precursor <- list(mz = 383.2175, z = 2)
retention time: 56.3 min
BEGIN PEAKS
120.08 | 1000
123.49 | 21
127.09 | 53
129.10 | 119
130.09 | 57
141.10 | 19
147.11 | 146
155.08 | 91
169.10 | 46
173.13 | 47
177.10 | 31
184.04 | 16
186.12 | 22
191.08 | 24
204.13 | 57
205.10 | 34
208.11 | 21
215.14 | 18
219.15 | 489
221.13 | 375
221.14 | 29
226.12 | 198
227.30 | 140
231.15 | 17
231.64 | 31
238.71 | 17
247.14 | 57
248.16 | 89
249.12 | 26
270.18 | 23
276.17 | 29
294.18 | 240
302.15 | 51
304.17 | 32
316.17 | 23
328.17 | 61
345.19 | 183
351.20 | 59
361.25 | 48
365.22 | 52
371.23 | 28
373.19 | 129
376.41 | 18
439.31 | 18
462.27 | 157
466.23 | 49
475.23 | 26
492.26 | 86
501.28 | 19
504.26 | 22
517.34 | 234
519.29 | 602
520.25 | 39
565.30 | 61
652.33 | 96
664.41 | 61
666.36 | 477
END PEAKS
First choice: VFGPAFK, probability 99%
PTMs: none; Chemical formula: C39H56N8O8; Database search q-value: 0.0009; Order not fixed by the main ion series: none
Ion assignments: immonium F 120.08, y5 519.29, a2 219.15, y6 666.36, y2 294.18, int. GPA 226.12, y4 462.27, y1 147.11, int. FGPA 373.19, y1-H2O 129.10, int. GP 155.08, b2 247.14, y1-NH3 130.09, int. GP-CO 127.09, y3 365.22, int. FGP 302.15, int. PA 169.10, int. FG 205.10, b3 304.17, int. FG-CO 177.10, y4++ 231.64, a3 276.17, int. PAF 316.17, int. PA-CO 141.10

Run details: Biological source: Arabidopsis thaliana. The sample: strain: Col-0; material: seedlings, 7-day-old; extract: streptavidin pull-down of biotinylated proteins, on-bead trypsin digest. Digestion enzyme: trypsin. Tandem mass spectra were obtained on Orbitrap Exploris 480 by means of HCD fragmentation.